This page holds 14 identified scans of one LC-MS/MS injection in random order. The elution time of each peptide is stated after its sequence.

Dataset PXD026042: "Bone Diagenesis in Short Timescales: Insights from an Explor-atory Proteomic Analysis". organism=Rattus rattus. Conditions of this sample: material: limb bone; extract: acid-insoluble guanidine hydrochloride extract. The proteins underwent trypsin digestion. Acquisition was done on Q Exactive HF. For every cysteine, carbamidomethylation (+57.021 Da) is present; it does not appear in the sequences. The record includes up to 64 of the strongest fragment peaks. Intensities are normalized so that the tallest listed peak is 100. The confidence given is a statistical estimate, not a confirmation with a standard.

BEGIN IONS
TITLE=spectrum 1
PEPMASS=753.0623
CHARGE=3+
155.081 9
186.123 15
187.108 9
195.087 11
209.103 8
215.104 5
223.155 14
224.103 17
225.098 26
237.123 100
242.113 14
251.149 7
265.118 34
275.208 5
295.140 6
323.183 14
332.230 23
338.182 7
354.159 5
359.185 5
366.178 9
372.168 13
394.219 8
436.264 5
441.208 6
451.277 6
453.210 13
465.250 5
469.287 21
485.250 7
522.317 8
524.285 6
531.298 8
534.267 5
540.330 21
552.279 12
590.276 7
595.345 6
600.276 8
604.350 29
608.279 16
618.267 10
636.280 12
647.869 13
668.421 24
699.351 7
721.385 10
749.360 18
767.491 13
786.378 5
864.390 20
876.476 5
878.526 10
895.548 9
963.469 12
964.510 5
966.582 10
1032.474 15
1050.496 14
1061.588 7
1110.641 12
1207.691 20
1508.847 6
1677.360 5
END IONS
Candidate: TYFSHIDVSPGSAQVKAHGKK [0.99]
Fragment annotation: internal PG 155.081, internal GK 186.123, internal VS 187.108, internal HG 195.087, internal AH 209.103, internal DV 215.104, internal HI-28 223.155, internal SPG-18 224.103, internal SH 225.098, a2 237.123, internal SPG 242.113, internal HI 251.149, b2 265.118, y2 275.208, internal HGK 323.183, y3 332.230, internal SHI 338.182, internal FSH-18 354.159, b6-18^2 366.178, internal FSH 372.168, internal KAHG 394.219, internal VKAH 436.264, internal PGSAQ 441.208, y4-18 451.277, internal SHID 453.210, internal HIDV 465.250, y4 469.287, internal FSHI 485.250, y5 540.330, y12-18^2 595.345, y12^2 604.350, a5 608.279, b5-18 618.267, b5 636.280, y13^2 647.869, y6 668.421, b6 749.360, y7 767.491, b15-18^2 786.378, b7 864.390, y8-17 878.526, y8 895.548, b8 963.469, y9 966.582, b9-18 1032.474, b9 1050.496, y11 1110.641, y12 1207.691
Eluted at 25.6 min

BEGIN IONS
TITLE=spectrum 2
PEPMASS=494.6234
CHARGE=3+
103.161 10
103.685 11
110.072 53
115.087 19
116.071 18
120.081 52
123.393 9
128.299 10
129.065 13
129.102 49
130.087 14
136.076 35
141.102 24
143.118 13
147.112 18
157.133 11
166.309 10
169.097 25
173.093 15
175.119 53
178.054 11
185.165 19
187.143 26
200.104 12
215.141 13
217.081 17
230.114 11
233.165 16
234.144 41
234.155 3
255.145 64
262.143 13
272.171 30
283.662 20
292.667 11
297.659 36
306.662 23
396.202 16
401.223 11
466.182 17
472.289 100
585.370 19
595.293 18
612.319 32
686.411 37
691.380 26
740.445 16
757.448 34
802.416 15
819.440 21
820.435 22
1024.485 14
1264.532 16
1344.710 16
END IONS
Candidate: QQRQALATISLPR [0.99]
Fragment annotation: y1 175.119, y2-17 255.145, b4-18^2 262.143, y2 272.171, b5-18^2 297.659, b5^2 306.662, b3-17 396.202, y4 472.289, y5 585.370, b5-17 595.293, b5 612.319, y6 686.411, y7 757.448
Eluted at 37.1 min

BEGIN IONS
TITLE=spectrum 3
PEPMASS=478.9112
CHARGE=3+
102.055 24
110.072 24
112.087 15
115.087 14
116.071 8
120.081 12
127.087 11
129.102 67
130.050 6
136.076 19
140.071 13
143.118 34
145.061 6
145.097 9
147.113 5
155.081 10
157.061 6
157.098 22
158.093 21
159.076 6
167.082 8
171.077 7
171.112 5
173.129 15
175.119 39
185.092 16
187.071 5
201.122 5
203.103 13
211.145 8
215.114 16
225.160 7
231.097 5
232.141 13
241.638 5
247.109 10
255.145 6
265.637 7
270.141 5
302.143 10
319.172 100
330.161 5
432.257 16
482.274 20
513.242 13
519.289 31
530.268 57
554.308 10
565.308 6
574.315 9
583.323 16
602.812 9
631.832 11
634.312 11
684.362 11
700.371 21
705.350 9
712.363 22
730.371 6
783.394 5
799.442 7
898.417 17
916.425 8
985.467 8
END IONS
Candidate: ETLRTEADSISGR [0.99]
Fragment annotation: a1 102.055, imm R-17 112.087, internal SG 145.061, y1-17 158.093, internal AD-28 159.076, internal SI-28 173.129, y1 175.119, internal AD 187.071, internal SI 201.122, a2 203.103, y2-17 215.114, b2 231.097, y2 232.141, b4-18^2 241.638, y3-17 302.143, y3 319.172, y4 432.257, b4-18 482.274, y5 519.289, b5-18 583.323, y11^2 602.812, y6 634.312, y7 705.350, b6-18 712.363, b6 730.371, b7-18 783.394, b8-18 898.417, b8 916.425, b9-18 985.467
Eluted at 24.3 min

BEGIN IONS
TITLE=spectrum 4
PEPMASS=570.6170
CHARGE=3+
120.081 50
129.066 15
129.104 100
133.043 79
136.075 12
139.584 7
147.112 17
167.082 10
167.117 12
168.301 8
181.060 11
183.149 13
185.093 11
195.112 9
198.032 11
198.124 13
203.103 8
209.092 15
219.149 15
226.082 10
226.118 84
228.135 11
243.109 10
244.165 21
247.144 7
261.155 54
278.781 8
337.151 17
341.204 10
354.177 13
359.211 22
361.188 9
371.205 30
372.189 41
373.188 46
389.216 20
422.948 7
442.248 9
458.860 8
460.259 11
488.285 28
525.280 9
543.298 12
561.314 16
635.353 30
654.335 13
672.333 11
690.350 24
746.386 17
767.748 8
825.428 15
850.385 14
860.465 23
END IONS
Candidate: KMVTTECPQFVQNK [0.99]
Fragment annotation: imm F 120.081, y1-18 129.104, imm C(cam) 133.043, y1 147.112, y3^2 195.112, y2 261.155, b3-18 341.204, b3 359.211, y3-18 371.205, y3-17 372.189, internal PQF 373.188, y3 389.216, b4-18 442.248, b4 460.259, y4 488.285, b5-18 543.298, b5 561.314, y5 635.353, b6-18 672.333, b6 690.350, y6-17 746.386, b7 850.385, y7 860.465
Eluted at 28.2 min

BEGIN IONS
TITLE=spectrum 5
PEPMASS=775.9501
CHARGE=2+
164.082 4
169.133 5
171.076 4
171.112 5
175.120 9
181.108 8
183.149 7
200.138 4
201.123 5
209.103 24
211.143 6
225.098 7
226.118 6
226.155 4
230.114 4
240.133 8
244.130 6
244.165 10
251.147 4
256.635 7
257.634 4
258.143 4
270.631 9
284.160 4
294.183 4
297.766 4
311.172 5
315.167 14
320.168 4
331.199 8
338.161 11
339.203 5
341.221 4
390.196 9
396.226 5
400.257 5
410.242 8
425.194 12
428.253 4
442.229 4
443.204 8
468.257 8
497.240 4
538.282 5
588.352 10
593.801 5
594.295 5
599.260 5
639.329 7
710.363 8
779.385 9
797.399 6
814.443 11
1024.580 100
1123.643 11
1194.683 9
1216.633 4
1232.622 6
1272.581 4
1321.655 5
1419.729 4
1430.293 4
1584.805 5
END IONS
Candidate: LGSVAVPLPESNIVR [0.99]
Fragment annotation: b2 171.112, y1 175.120, internal GSV-18 226.118, b3-18 240.133, internal GSV 244.130, b3 258.143, internal SNI 315.167, b4-18 339.203, a5 400.257, b5-18 410.242, b5 428.253, y5 588.352, y7-17 797.399, y7 814.443, y9 1024.580, y10 1123.643, y11 1194.683
Eluted at 52.2 min

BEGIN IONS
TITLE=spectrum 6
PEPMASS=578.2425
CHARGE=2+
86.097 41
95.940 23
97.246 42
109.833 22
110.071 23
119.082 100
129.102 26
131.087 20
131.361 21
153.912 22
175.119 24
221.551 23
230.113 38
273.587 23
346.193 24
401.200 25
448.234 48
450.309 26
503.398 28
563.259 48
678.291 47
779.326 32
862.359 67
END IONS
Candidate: TQM(+15.99)TDDICR [0.99]
Fragment annotation: imm L/I 86.097, y1 175.119, b2 230.113, y3 448.234, y4 563.259, y5 678.291, y6 779.326
Eluted at 14.1 min

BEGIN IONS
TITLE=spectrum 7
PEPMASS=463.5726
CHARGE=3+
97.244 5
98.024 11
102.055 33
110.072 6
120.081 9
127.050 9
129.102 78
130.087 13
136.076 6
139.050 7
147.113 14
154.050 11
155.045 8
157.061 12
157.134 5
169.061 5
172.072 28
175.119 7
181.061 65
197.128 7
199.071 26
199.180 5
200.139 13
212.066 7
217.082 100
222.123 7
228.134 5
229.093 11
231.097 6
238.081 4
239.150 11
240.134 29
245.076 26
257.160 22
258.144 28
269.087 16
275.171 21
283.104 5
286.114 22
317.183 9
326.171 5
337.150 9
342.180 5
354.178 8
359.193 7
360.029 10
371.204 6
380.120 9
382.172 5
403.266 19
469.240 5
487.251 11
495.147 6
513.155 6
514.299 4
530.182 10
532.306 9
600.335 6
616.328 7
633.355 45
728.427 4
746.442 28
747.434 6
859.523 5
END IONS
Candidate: DEGNNLLTEKQK [0.99]
Fragment annotation: imm E 102.055, y1-18 129.102, y1-17 130.087, y1 147.113, a2 217.082, b2 245.076, y2-18 257.160, y2-17 258.144, y2 275.171, internal GNN 286.114, y5^2 317.183, internal TEK 359.193, y3 403.266, internal TEKQ 487.251, b5-17 513.155, y4-18 514.299, b5 530.182, y4 532.306, y5-17 616.328, y5 633.355, y6-18 728.427, y6 746.442, y7 859.523
Eluted at 19.6 min

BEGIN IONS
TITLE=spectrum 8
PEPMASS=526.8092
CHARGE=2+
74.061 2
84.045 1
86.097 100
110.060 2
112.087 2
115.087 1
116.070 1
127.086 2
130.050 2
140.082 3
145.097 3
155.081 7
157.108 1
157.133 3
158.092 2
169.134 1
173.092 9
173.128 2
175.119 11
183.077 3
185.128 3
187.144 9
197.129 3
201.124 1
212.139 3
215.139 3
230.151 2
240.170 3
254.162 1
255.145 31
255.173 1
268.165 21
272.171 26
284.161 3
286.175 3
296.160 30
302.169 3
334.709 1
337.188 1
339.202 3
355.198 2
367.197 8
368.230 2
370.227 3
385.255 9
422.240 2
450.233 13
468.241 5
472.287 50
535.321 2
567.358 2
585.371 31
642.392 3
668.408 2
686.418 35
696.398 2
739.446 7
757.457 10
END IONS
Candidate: (-17.03)-QALATISLPR [0.99]
Fragment annotation: imm T 74.061, a1 84.045, imm L/I 86.097, imm R-17 112.087, internal AT-28 145.097, a2 155.081, y1-18 157.108, internal AL-28 157.133, y1-17 158.092, internal AT 173.092, internal IS-28 173.128, y1 175.119, b2 183.077, internal AL 185.128, internal TI-28 187.144, internal TI-18 197.129, internal IS 201.124, internal TI 215.139, y2-18 254.162, y2-17 255.145, a3 268.165, y2 272.171, internal TIS-18 284.161, internal LAT 286.175, b3 296.160, internal TIS 302.169, y6-18^2 334.709, a4 339.202, b4 367.197, y3-17 368.230, y7-18^2 370.227, y3 385.255, b5-18 450.233, b5 468.241, y4 472.287, y5-18 567.358, y5 585.371, y6-18 668.408, y6 686.418, y7-18 739.446, y7 757.457
Eluted at 59.8 min

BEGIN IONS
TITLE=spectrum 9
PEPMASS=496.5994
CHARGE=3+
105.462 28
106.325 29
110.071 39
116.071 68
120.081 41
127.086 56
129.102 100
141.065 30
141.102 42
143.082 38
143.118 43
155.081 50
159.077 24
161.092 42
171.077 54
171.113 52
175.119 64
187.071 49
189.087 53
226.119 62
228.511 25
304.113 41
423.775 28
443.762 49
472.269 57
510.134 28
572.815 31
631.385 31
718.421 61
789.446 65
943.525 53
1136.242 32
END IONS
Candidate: STDAVAGPASSLKQR [0.99]
Fragment annotation: a2 161.092, b2-18 171.077, y1 175.119, b2 189.087, internal AGP 226.119, b3 304.113, y8^2 443.762, y9^2 472.269, y5 631.385, y6 718.421, y7 789.446, y9 943.525
Eluted at 21.3 min

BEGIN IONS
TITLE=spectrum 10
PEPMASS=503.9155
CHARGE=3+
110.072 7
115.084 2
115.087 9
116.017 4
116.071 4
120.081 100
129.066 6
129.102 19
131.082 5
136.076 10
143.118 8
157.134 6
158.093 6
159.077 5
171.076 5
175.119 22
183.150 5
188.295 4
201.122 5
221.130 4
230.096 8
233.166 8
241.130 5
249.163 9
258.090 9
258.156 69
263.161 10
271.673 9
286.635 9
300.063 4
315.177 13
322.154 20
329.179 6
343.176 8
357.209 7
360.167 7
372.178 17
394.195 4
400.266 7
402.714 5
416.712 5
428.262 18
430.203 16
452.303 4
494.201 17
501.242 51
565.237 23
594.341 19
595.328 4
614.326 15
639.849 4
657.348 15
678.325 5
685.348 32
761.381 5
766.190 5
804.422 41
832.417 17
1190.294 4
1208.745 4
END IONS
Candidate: SARIPCFLAGDM(+15.99)R [0.99]
Fragment annotation: imm F 120.081, a2 131.082, b3^2 158.093, b2 159.077, y1 175.119, y2-64 258.156, b5^2 263.161, b3 315.177, y2 322.154, b6^2 343.176, a4 400.266, b7^2 416.712, b4 428.262, y4-64 430.203, y4 494.201, y5-64 501.242, y5 565.237, y6-64 614.326, a6 657.348, y6 678.325, b6 685.348, a7 804.422, b7 832.417
Eluted at 39.0 min

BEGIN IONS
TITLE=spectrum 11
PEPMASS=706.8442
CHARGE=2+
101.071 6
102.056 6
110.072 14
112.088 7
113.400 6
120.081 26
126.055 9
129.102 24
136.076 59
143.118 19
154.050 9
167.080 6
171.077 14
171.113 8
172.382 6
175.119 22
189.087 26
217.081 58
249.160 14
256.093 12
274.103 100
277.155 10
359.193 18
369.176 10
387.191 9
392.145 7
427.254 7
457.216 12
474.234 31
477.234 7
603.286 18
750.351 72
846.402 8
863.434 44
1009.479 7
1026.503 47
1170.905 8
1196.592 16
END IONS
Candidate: SEGLYLFENGQR [0.99]
Fragment annotation: imm Q 101.071, imm E 102.056, imm R-17 112.088, imm F 120.081, imm Y 136.076, internal GL-28 143.118, internal GL 171.113, y1 175.119, a2 189.087, b2 217.081, internal LY-28 249.160, b3-18 256.093, b3 274.103, internal LY 277.155, a4 359.193, b4-18 369.176, b4 387.191, y4-17 457.216, y4 474.234, y5 603.286, y6 750.351, y7-17 846.402, y7 863.434, y8-17 1009.479, y8 1026.503, y10 1196.592
Eluted at 47.6 min

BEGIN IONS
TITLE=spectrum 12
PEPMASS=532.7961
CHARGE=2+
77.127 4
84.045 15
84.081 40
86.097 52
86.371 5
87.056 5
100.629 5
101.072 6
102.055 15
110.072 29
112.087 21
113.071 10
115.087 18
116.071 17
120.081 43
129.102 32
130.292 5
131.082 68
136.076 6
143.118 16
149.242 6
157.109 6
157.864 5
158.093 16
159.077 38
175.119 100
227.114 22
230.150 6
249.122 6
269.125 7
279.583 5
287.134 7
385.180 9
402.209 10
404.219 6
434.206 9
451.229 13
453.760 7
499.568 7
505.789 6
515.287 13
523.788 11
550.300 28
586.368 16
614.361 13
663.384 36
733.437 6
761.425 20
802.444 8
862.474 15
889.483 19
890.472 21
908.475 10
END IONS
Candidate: SASRIVFER [0.99]
Fragment annotation: imm E-18 84.045, imm L/I 86.097, imm E 102.055, imm R-17 112.087, imm F 120.081, a2 131.082, y1-18 157.109, y1-17 158.093, b2 159.077, y1 175.119, y2-17 287.134, b4-17 385.180, b4 402.209, y3-17 434.206, y3 451.229, y7^2 453.760, p-18^2 523.788, y4 550.300, a6 586.368, b6 614.361, y5 663.384, a7 733.437, b7 761.425, a8 862.474, y7-17 889.483, b8 890.472
Eluted at 24.3 min

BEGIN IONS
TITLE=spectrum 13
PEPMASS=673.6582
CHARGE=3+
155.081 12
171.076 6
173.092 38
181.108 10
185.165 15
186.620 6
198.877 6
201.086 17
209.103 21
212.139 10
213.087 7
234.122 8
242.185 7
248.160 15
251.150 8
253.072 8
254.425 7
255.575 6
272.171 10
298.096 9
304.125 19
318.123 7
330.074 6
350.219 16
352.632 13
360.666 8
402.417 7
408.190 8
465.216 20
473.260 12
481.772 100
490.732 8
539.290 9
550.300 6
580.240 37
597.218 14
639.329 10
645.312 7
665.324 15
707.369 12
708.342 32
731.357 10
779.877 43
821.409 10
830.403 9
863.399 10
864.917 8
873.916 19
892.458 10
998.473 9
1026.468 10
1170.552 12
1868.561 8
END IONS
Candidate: AEGNSRFTYTALKDGCTK [0.99]
Fragment annotation: a2 173.092, b2 201.086, y2 248.160, y3 408.190, y4 465.216, y5 580.240, y6 708.342, y7 821.409, b8 863.399, y8 892.458, a9 998.473, b9 1026.468
Eluted at 26.2 min

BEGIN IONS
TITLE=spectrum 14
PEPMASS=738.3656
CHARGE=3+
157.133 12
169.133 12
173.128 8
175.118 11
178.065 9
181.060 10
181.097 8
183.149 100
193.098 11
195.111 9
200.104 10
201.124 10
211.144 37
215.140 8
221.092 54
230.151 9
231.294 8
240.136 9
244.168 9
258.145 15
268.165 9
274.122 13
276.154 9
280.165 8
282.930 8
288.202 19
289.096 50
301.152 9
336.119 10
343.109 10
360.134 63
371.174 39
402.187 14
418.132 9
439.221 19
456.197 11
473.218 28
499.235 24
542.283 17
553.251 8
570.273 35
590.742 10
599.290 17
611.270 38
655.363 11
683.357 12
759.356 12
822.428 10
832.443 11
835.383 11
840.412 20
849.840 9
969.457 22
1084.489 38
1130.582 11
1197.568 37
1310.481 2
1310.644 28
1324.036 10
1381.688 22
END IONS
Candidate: YGIPLCQAILDETKGDYEK [0.99]
Fragment annotation: a2 193.098, b2 221.092, y2-18 258.145, internal GIP 268.165, y2 276.154, internal KGD 301.152, internal GDY 336.119, internal CQA 360.134, internal PLC 371.174, y3 439.221, internal LCQA 473.218, internal PLCQ 499.235, internal PLCQA 570.273, y10^2 599.290, y5 611.270, internal PLCQAI 683.357, y14^2 835.383, y7 840.412, y8 969.457, y9 1084.489, y10 1197.568, y11 1310.644, y12 1381.688
Eluted at 54.8 min